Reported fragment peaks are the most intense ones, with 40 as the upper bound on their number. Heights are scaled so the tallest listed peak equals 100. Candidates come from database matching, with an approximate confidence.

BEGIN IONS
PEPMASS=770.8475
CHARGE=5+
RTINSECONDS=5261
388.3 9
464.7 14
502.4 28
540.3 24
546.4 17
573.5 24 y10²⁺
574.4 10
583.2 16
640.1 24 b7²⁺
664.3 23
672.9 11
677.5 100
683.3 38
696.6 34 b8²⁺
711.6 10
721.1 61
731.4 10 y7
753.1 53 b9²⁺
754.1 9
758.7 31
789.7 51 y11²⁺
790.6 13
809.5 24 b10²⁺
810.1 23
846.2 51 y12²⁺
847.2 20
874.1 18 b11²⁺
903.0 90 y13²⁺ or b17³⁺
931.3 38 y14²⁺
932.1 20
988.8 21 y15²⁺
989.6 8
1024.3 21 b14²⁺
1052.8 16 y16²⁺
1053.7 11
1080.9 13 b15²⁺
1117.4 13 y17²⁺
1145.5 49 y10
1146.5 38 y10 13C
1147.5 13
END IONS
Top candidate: (+304.21)-GIDK(+304.21)QGALLLEQDGIIK(+304.21)PWMGGEISLR, good
Mods: a TMTpro tag on the N-terminus, a TMTpro tag on K4 and a TMTpro tag on K17 | Molecular formula: C155[13C]21H292N38[15N]6O48S | Calculated monoisotopic mass: 3849.2008 Da | Error: +0.1 ppm | Intensity explained: 54% | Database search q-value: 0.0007 | Organism: Escherichia coli | Observed mass: 3849.201 Da

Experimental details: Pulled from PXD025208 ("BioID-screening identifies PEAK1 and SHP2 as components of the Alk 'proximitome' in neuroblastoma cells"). In terms of species, the sample is from Homo sapiens. Streptavidin pull-down of biotinylated proteins, on-bead LysC/trypsin digestion, TMTpro 16-plex labelling, high-pH reversed-phase fractionation into 5 fractions; nanoLC C18 on Orbitrap Fusion Lumos, SPS-MS3 reporter quantitation. Conditions of this sample: strain: neuroblastoma cell line expressing inducible ALK-BirA*; material: cells; extract: streptavidin pull-down of biotinylated proteins. Digestion enzyme: trypsin. These are CID spectra acquired on Orbitrap Fusion Lumos. Low-resolution MS/MS; allow 0.5 m/z on fragment masses.